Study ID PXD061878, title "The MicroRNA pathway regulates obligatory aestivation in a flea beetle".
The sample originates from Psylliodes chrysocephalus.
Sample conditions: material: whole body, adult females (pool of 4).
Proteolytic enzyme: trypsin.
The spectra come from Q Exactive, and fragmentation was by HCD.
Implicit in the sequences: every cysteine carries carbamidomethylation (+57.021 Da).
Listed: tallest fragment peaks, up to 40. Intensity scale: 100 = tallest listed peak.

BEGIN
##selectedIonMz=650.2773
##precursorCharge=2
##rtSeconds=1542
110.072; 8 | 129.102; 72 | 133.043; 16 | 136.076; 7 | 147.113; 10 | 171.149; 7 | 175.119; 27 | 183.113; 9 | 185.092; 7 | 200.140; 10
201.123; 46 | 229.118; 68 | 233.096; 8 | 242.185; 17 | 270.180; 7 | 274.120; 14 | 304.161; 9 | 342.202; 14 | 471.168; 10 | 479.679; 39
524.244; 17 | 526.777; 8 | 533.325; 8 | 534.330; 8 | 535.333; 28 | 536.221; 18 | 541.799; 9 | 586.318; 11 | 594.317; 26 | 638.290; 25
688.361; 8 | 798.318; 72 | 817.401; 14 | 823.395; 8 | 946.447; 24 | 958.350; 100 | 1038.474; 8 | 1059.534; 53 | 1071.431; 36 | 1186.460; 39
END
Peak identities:
ion	m/z
y_1 +R	175.119
y_2 +E	304.161
y_4 +GY	524.244
y_5 +N	638.290
y_6 +C	798.318
y_7 +C	958.350
y_7++	479.679
y_8 +I	1071.431
y_8++	536.221
y_9 +D	1186.460
b_2 +ID	229.118
b_3 +I	342.202
y_7-NH3++	471.168
a_2	201.123
internal IC	274.120
imm C(cam)	133.043
imm Y	136.076
Match: IDICCNGYER
ID confidence: 0.99
Chemical formula: C52H82N16O19S2 | Calculated mass: 1298.5384 Da | Precursor error: +1.3 ppm | Residues whose order the peaks leave open: G7-Y8
Another precursor seems to contribute: IKLEEEAEIAR (2+, m/z 650.86): b_2 242.185, y_6 688.361, y_7 817.401, y_8 946.447, y_9 1059.534